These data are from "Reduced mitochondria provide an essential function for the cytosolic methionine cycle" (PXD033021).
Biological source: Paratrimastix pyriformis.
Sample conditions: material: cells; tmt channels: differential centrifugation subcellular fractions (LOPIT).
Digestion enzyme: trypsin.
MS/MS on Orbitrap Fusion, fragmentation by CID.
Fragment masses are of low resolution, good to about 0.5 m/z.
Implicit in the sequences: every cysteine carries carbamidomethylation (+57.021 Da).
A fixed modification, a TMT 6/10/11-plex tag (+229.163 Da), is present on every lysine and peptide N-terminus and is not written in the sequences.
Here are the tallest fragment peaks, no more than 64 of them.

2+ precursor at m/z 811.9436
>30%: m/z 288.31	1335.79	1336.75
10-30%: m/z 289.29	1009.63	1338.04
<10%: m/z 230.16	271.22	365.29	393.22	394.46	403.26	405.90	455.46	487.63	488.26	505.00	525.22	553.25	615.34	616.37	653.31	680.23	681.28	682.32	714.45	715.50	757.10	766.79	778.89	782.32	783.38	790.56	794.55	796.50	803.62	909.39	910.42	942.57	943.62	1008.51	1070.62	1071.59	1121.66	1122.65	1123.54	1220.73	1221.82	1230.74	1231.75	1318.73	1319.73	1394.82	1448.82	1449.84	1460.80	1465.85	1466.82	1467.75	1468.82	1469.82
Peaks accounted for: 288.31 [y2 +IR], 403.26 [y3 +D], 615.34 [y5 +LV], 714.45 [y6 +V], 1230.74 [y10], 393.22 [b1 +Y], 553.25 [b2 +C], 681.28 [b3 +Q], 909.39 [b5 +EV], 1008.51 [b6 +V], 1121.66 [b7 +L], 1220.73 [b8 +V], 1335.79 [b9 +D], 1448.82 [b10 +I], 271.22 [y2-NH3], 782.32 [a4], 616.37 [y5 13C], 682.32 [b3 13C]
First choice: YCQEVVLVDIR (confidence 0.99)
Theoretical neutral mass: 1621.8701 Da
Explained intensity: 36%
Cleavages seen: 9 of 10
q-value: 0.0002
Neutral mass: 1621.873 Da
Stretches of unproven order: E4-V5